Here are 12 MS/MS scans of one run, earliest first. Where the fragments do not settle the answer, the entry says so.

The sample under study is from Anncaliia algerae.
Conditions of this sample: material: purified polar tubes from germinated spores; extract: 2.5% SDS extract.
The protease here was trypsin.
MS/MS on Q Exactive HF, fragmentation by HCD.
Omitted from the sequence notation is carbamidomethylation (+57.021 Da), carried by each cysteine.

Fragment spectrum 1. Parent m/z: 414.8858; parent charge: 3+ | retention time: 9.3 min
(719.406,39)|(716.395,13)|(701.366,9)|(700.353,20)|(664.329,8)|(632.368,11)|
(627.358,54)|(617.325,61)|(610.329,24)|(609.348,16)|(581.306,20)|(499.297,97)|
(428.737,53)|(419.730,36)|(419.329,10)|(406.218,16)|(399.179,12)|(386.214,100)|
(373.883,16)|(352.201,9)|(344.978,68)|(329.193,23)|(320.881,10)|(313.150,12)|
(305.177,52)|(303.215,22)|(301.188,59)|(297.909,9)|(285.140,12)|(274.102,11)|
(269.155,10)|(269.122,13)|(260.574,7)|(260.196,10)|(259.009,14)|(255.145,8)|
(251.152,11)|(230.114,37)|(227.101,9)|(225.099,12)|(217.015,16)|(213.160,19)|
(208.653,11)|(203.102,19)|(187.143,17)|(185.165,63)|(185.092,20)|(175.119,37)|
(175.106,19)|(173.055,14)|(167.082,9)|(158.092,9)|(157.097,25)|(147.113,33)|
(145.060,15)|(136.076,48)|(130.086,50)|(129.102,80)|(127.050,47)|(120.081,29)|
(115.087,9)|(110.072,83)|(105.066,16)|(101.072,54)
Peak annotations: y1+ +R (175.12) | y2+ +K (303.22) | y3++ +L (208.65) | y5+ +SE (632.37) | y6+ +S (719.41) | y7++ +H (428.74) | b2+ +GD (173.06) | b3+ +T (274.10) | y1-NH3+ (158.09) | y7-H2O++ (419.73) | a2+ (145.06) | imm(H) (110.07)
Best candidate: GDTLHSSELKR
Estimated confidence: 95%
Other contenders: none
Matched intensity: 19% | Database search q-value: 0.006 | Protein: TIP49 P-loop domain-containing protein (H312_02365, A0A059EZE6) | Position in protein: 27-37

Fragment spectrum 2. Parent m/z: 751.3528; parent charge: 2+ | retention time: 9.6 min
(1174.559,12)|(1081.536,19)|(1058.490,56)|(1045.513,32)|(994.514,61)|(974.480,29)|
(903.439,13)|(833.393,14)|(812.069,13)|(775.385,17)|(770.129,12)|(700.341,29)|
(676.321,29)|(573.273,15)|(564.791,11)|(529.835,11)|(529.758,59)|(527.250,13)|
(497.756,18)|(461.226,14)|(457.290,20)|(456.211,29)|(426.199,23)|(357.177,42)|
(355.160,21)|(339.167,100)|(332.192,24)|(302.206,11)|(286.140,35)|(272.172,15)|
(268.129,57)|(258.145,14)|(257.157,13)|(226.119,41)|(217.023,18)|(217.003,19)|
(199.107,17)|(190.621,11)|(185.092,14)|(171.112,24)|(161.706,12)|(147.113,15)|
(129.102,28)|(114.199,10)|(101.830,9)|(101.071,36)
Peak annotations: no ion series assigned
Best candidate: no reliable match

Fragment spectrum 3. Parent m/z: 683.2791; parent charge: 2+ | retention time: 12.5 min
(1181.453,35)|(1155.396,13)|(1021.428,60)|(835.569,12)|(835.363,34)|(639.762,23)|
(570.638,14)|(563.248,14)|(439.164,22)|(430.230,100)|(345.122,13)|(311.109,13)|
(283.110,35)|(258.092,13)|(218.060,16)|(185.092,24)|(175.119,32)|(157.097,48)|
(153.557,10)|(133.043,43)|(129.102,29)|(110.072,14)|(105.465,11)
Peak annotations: y1+ +R (175.12) | y4+ +SWD (563.25) | y7+ +GTN (835.36) | y9+ +GE (1021.43) | y10+ +C (1181.45) | y11++ +P (639.76) | b2+ +SP (185.09) | b3+ +C (345.12) | a2+ (157.10) | internal CG (218.06) | internal PC (258.09) | imm(C(cam)) (133.04)
Best candidate: SPCGEGTNSWDR
Estimated confidence: 95%
Other contenders: none
Matched intensity: 56% | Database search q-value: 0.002 | Protein: Small ribosomal subunit protein uS10 domain-containing protein (H312_02161, A0A059EZZ7) | Position in protein: 70-81

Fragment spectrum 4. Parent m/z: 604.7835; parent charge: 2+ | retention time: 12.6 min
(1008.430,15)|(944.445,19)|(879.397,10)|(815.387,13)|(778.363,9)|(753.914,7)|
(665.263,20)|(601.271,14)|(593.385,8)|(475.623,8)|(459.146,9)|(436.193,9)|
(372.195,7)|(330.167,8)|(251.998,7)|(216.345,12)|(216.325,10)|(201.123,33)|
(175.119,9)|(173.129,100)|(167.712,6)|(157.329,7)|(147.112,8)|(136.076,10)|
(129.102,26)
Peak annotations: y1+ +R (175.12) | y3+ +NM[Oxidation] (436.19) | y5+ +ND (665.26) | y6+ +I (778.36) | y7+ +T (879.40) | y8+ +E (1008.43) | b2+ +SI (201.12) | b3+ +E (330.17) | y5-CH4SO+ (601.27) | y8-CH4SO+ (944.45) | a2+ (173.13)
Best candidate: SIETINDNM[Oxidation]R
Estimated confidence: 95%
Other contenders: none
Matched intensity: 64% | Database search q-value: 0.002 | Protein: CAP-Gly domain-containing protein (H312_01988, A0A059F022) | Position in protein: 287-296

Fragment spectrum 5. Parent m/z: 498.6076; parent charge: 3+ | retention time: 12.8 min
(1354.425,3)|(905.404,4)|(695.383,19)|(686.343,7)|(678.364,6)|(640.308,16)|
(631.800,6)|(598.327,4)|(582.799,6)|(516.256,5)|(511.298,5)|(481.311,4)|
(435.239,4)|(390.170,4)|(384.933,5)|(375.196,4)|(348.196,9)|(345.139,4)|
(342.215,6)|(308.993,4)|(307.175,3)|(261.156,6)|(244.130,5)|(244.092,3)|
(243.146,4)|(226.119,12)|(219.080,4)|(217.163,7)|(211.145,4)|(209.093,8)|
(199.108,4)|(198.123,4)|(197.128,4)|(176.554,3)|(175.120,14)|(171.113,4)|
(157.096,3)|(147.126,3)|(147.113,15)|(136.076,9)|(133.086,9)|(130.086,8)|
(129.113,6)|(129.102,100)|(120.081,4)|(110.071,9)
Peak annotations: y1+ +K (147.11) | y2+ +N (261.16) | y4+ +HL (511.30) | y5+ +S (598.33) | y6+ +P (695.38) | y6++ (348.20) | b2+ +NK (243.15) | b3+ +V (342.22) | b7+ (686.34) | y1-H2O+ (129.10) | y1-NH3+ (130.09) | y2-NH3+ (244.13) | y6-NH3+ (678.36) | b2-NH3+ (226.12) | internal AGD (244.09) | internal TAGD (345.14) | internal IPSH (435.24) | imm(H) (110.07)
Best candidate: NKVTAGDIPSHLNK
Estimated confidence: 99%
Other contenders: none
Matched intensity: 60% | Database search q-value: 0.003 | Protein: Bromo domain-containing protein (H312_02738, A0A059EYC7) | Position in protein: 686-699

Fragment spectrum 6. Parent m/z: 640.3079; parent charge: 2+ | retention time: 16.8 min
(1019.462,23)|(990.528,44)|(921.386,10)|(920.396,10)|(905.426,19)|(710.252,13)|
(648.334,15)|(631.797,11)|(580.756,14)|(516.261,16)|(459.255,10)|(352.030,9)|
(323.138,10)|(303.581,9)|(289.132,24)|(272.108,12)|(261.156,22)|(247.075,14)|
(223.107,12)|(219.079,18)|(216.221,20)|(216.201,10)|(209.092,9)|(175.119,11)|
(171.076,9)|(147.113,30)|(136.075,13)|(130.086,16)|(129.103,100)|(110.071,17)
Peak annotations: y1+ +K (147.11) | y2+ +N (261.16) | b2+ +DM (247.08) | b4+ +LR (516.26) | b7+ +PYE (905.43) | b8+ +N (1019.46) | y1-H2O+ (129.10) | y1-NH3+ (130.09) | a2+ (219.08) | prec-NH3++ (631.80) | imm(Y) (136.08)
Best candidate: DMLRPYENNK
Estimated confidence: 90%
Other contenders: none
Matched intensity: 51% | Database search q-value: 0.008 | Protein: Inorganic phosphate transporter (H312_01093, A0A059F2V0) | Position in protein: 146-155

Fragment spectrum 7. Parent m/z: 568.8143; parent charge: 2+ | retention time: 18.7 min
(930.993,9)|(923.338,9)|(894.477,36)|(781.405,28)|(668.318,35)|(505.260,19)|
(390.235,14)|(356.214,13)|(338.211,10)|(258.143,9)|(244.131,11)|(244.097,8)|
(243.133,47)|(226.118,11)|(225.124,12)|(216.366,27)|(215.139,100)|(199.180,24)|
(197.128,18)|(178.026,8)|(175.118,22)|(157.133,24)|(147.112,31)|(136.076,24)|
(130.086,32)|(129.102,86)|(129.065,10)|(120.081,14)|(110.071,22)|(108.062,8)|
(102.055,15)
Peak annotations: y1+ +K (147.11) | y3+ +KD (390.24) | y4+ +D (505.26) | y5+ +Y (668.32) | y6+ +L (781.41) | y7+ +L (894.48) | b2+ +EI (243.13) | b3+ +L (356.21) | y1-H2O+ (129.10) | y1-NH3+ (130.09) | y2-H2O+ (244.13) | b2-H2O+ (225.12) | b3-H2O+ (338.21) | a1+ (102.06) | a2+ (215.14) | imm(Y) (136.08)
Best candidate: EILLYDKDK
Estimated confidence: 98%
Other contenders: none
Matched intensity: 70% | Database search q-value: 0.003 | Protein: Uncharacterized protein (H312_02190, A0A059EZY1) | Position in protein: 439-447

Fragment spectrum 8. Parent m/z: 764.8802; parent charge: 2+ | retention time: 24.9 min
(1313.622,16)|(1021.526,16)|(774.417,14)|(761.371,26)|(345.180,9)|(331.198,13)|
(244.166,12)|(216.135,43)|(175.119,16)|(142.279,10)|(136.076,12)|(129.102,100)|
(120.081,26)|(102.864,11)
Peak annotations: y2+ +PK (244.17) | y3+ +S (331.20) | y7+ (761.37) | y9+ +FI (1021.53) | y11+ +EY (1313.62) | b2+ +SK (216.14) | b3+ +E (345.18) | y1-H2O+ (129.10) | imm(F) (120.08) | imm(Y) (136.08)
Best candidate: SKEYFISIDDSPK
Estimated confidence: 98%
Other contenders: none
Matched intensity: 84% | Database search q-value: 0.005 | Protein: Glucosamine/galactosamine-6-phosphate isomerase domain-containing protein (H312_00143, A0A059F5L2) | Position in protein: 125-137

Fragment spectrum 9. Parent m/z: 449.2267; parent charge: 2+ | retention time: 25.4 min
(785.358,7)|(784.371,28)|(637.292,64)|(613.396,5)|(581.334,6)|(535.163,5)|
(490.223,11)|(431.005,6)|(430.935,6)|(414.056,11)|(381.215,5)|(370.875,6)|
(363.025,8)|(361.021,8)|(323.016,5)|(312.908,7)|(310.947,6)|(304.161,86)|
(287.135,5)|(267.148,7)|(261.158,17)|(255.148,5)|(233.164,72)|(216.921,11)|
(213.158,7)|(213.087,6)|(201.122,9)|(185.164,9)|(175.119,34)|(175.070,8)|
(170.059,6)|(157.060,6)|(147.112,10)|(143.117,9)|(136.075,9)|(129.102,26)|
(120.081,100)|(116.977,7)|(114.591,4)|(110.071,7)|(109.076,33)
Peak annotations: y1+ +R (175.12) | y2+ +E (304.16) | y4+ +AD (490.22) | y5+ +F (637.29) | b2+ +IF (261.16) | y2-NH3+ (287.14) | a2+ (233.16) | imm(F) (120.08)
Best candidate: IFFADER
Estimated confidence: 85%
Other contenders: none
Matched intensity: 57% | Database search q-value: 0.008 | Protein: Glucosamine/galactosamine-6-phosphate isomerase domain-containing protein (H312_00143, A0A059F5L2) | Position in protein: 54-60

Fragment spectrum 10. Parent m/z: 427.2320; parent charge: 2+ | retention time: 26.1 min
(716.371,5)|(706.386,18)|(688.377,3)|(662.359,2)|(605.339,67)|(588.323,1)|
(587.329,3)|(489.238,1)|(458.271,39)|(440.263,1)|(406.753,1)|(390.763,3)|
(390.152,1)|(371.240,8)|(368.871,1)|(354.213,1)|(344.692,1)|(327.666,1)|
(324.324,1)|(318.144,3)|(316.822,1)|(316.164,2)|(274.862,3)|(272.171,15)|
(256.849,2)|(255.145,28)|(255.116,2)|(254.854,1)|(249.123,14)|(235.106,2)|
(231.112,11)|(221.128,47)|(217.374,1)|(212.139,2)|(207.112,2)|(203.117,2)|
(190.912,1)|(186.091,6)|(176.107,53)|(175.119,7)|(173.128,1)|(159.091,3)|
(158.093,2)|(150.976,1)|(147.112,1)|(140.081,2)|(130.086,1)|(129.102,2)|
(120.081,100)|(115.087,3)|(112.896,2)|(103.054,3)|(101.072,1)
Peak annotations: y1+ +R (175.12) | y2+ +P (272.17) | y3+ +V (371.24) | y4+ +S (458.27) | y5+ +F (605.34) | y6+ +T (706.39) | b2+ +FT (249.12) | y1-NH3+ (158.09) | y2-NH3+ (255.15) | y3-NH3+ (354.21) | y4-H2O+ (440.26) | y5-H2O+ (587.33) | y6-H2O+ (688.38) | y6-H2O++ (344.69) | b2-H2O+ (231.11) | a2+ (221.13) | internal FS-CO (207.11) | internal FS (235.11) | imm(F) (120.08)
Best candidate: FTFSVPR
Estimated confidence: 98%
Other contenders: none
Matched intensity: 76% | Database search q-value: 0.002 | Protein: Small ribosomal subunit protein uS10 domain-containing protein (H312_02161, A0A059EZZ7) | Position in protein: 91-97

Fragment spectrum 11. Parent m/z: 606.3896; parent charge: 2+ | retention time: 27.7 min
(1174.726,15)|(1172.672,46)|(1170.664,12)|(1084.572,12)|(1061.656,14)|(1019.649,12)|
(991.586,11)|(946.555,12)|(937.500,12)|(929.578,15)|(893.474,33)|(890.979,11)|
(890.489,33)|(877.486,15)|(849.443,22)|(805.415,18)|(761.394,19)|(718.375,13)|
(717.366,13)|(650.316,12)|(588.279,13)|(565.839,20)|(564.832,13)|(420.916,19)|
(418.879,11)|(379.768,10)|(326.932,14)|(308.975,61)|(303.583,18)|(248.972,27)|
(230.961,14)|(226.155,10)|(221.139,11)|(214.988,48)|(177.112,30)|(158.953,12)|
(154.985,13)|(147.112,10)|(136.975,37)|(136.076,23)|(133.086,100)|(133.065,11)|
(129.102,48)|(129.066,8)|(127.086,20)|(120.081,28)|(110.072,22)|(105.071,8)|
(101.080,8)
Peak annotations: no ion series assigned
Best candidate: no reliable match

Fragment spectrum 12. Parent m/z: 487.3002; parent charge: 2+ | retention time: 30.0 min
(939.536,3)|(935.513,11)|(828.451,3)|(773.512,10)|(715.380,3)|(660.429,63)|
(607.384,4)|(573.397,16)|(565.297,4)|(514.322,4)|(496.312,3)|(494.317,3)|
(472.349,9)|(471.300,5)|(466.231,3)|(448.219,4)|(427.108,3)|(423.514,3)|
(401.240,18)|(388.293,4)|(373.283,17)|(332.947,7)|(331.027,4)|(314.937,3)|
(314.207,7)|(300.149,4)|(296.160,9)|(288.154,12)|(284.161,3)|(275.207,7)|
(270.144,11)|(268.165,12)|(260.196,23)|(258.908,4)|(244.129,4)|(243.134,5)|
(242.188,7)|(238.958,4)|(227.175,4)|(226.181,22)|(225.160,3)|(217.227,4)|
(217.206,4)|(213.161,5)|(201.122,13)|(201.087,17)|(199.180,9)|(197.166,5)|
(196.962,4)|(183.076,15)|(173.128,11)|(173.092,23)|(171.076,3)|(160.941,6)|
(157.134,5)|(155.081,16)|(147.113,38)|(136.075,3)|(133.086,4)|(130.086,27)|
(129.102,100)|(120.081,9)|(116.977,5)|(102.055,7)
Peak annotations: y1+ +K (147.11) | y2+ +L (260.20) | y3+ +L (373.28) | y4+ +V (472.35) | y5+ +T (573.40) | y6+ +S (660.43) | y7+ +I (773.51) | b2+ +EA (201.09) | y1-H2O+ (129.10) | y1-NH3+ (130.09) | y2-H2O+ (242.19) | b2-H2O+ (183.08) | b3-H2O+ (296.16) | a1+ (102.06) | a2+ (173.09) | internal STV-H2O (270.14) | internal STV (288.15) | internal TVL (314.21) | internal ISTV (401.24)
Best candidate: EAISTVLLK
Estimated confidence: 99%
Other contenders: none
Matched intensity: 63% | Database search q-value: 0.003 | Protein: 40S ribosomal protein S3 (H312_02565, A0A059EYZ1) | Position in protein: 170-178